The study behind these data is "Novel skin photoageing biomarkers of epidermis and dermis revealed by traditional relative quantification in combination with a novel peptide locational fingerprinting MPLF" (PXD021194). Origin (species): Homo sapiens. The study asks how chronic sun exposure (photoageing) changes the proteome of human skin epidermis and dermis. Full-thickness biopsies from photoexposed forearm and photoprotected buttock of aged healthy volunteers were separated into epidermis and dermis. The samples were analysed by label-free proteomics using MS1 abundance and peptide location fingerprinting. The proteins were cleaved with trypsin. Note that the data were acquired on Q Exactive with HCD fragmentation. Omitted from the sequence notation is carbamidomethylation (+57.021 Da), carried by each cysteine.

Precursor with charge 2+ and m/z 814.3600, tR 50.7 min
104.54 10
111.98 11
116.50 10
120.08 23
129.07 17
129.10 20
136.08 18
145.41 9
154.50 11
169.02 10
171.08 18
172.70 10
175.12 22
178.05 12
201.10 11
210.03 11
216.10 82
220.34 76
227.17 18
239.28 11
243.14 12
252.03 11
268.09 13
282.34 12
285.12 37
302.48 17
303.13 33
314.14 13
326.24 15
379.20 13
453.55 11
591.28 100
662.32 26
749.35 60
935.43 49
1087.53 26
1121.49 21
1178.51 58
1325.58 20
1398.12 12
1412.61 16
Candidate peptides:
- TNSFGGEWSAPDTMK (prob. 99%)
Formula: C70H102N18O25S
Calculated mass: 1626.6984 Da
Matched intensity: 58%
Cleavages seen: 9 of 14
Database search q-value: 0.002
Protein: Tripartite motif-containing protein 29 (TRIM29, Q14134)
Measured neutral mass: 1626.705 Da
Marked peaks:
591.28,y5
216.10,b2
749.35,y7
1178.51,y11
935.43,y8
285.12,b3-H2O
303.13,b3
662.32,y6
120.08,immonium F
1121.49,y10
129.10,y1-H2O
1325.58,y12
1412.61,y13
314.14,internal PDT
379.20,y3